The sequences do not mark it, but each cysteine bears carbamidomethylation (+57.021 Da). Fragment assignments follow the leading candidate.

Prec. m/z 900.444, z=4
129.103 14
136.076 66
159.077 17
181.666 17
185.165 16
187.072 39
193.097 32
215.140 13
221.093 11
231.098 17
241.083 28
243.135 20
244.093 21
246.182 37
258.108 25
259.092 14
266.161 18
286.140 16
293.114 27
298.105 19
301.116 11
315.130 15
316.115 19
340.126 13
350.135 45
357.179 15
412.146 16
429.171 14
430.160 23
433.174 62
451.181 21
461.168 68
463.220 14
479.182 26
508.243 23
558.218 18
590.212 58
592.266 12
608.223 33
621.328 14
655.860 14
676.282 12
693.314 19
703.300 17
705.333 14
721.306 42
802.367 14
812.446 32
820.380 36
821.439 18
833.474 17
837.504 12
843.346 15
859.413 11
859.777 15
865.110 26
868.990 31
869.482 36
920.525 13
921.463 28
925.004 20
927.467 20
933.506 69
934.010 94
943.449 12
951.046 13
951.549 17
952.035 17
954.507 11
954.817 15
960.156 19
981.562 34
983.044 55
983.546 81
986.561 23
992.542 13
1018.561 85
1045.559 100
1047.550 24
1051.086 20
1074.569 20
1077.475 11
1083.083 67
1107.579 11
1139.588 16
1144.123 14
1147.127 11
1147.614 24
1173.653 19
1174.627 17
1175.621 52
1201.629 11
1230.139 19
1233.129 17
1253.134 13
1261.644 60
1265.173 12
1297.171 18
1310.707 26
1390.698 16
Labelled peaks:
246.182  y2 +VK
508.243  y4 +M(+15.99)D
621.328  y5 +I
833.474  y7 +LV
1045.559  y9 +PD
1173.653  y10 +K
1310.707  y11 +H
655.860  y11++
812.446  y14++ +AEL
868.990  y15++ +L
933.506  y16++ +E
983.044  y17++ +V
1018.561  y18++ +A
1083.083  y19++ +E
1147.127  y20++ +Q
1175.621  y21++ +G
1233.129  y22++ +D
1261.644  y23++ +G
1297.171  y24++ +A
865.110  y24+++
960.156  y27+++ +VGE
259.092  b2 +EE
316.115  b3 +G
479.182  b4 +Y
608.223  b5 +E
721.306  b6 +I
820.380  b7 +V
1077.475  b10 +GEA
129.103  y1-H2O
981.562  y9-CH4SO
925.004  y16-NH3++
951.046  y17-CH4SO++
986.561  y18-CH4SO++
1051.086  y19-CH4SO++
1074.569  y19-NH3++
1253.134  y23-NH3++
1265.173  y24-CH4SO++
241.083  b2-H2O
298.105  b3-H2O
461.168  b4-H2O
590.212  b5-H2O
703.300  b6-H2O
802.367  b7-H2O
231.098  a2
451.181  a4
693.314  a6
159.077  int. EG-CO
187.072  int. EG
193.097  int. GY-CO
215.140  int. EI-CO
221.093  int. GY
243.135  int. EI
244.093  int. AGD
258.108  int. QE
266.161  int. HK
286.140  int. VGE
293.114  int. YE
301.116  int. DGQ
315.130  int. GQE
350.135  int. EGY
357.179  int. VGEA
430.160  int. DGQE
463.220  int. GYEI
136.076  Y immonium
934.010  y16++ isotope
951.549  y17-CH4SO++ isotope
983.546  y17++ isotope
Sequences that fit: {"EEGYEIVGEAGDGQEAVELAELHKPDLVIM(+15.99)DVK": "99%"}
Modifications: oxidation on M30
Calculated mass: 3597.7396 Da
Cleavages seen: 24 of 32
From protein: Transcriptional regulatory protein PdtaR (pdtaR, P9WGM3)
Residues: 35-67
Organism: Mycobacterium tuberculosis
Order not fixed by the main ion series: G8-E9, A20-L22, P25-D26, L27-V28, M30-D31, V32-K33

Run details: The sample analysed here came from Mycobacterium tuberculosis H37Rv. The protease used was trypsin. Spectrometer: Orbitrap Eclipse.